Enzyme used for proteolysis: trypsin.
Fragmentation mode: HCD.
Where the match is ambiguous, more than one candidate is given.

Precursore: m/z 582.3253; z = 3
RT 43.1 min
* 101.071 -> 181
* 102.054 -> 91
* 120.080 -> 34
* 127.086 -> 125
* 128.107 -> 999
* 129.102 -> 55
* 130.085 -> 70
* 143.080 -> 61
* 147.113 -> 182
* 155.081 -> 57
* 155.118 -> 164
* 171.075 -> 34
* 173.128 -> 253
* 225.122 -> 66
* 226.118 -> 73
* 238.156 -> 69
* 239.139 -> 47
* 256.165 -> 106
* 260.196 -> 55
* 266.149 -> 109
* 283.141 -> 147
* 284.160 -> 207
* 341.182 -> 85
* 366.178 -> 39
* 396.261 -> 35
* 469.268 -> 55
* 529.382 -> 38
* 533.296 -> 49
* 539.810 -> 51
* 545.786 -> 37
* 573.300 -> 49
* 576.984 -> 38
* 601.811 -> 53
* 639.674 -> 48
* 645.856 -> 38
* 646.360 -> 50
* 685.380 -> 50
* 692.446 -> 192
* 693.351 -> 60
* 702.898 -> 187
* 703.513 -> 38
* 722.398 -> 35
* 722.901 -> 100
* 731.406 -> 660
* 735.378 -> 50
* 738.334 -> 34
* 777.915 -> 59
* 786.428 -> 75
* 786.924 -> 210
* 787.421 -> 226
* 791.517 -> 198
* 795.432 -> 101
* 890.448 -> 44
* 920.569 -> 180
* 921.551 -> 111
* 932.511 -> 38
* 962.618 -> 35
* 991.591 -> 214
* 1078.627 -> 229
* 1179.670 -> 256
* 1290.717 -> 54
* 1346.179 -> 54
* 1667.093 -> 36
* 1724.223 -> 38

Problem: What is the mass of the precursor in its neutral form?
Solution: 1743.954 Da, the result of (m/z minus 1.00728) times 3.

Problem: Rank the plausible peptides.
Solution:
  (+42.01)-LQGPQTSAEVYRILK - high, 99%

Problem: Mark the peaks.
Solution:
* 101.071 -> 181 Imm-Q
* 102.054 -> 91 Imm-E
* 120.080 -> 34 unassigned
* 127.086 -> 125 int GP-CO
* 128.107 -> 999 a1
* 129.102 -> 55 y1-H2O
* 130.085 -> 70 y1-NH3
* 143.080 -> 61 unassigned
* 147.113 -> 182 y1
* 155.081 -> 57 int GP
* 155.118 -> 164 unassigned
* 171.075 -> 34 unassigned
* 173.128 -> 253 unassigned
* 225.122 -> 66 unassigned
* 226.118 -> 73 int PQ
* 238.156 -> 69 unassigned
* 239.139 -> 47 unassigned
* 256.165 -> 106 a2
* 260.196 -> 55 y2
* 266.149 -> 109 b2-H2O
* 283.141 -> 147 int QGP
* 284.160 -> 207 b2
* 341.182 -> 85 b3
* 366.178 -> 39 unassigned
* 396.261 -> 35 y6^2
* 469.268 -> 55 unassigned
* 529.382 -> 38 y4
* 533.296 -> 49 unassigned
* 539.810 -> 51 y9^2
* 545.786 -> 37 unassigned
* 573.300 -> 49 unassigned
* 576.984 -> 38 unassigned
* 601.811 -> 53 unassigned
* 639.674 -> 48 unassigned
* 645.856 -> 38 y11-NH3^2
* 646.360 -> 50 y11-NH3^2+i
* 685.380 -> 50 unassigned
* 692.446 -> 192 y5
* 693.351 -> 60 unassigned
* 702.898 -> 187 y12^2
* 703.513 -> 38 unassigned
* 722.398 -> 35 y13-H2O^2
* 722.901 -> 100 y13-NH3^2
* 731.406 -> 660 y13^2
* 735.378 -> 50 unassigned
* 738.334 -> 34 unassigned
* 777.915 -> 59 unassigned
* 786.428 -> 75 y14-H2O^2
* 786.924 -> 210 y14-NH3^2
* 787.421 -> 226 y14-NH3^2+i
* 791.517 -> 198 y6
* 795.432 -> 101 y14^2
* 890.448 -> 44 unassigned
* 920.569 -> 180 unassigned
* 921.551 -> 111 unassigned
* 932.511 -> 38 unassigned
* 962.618 -> 35 unassigned
* 991.591 -> 214 y8
* 1078.627 -> 229 y9
* 1179.670 -> 256 y10
* 1290.717 -> 54 y11-NH3
* 1346.179 -> 54 unassigned
* 1667.093 -> 36 unassigned
* 1724.223 -> 38 unassigned

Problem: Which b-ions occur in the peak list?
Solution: b2 and b3.

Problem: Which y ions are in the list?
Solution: y1, y2, y4, y5, y6, y8, y9, y10, y12, y13 and y14.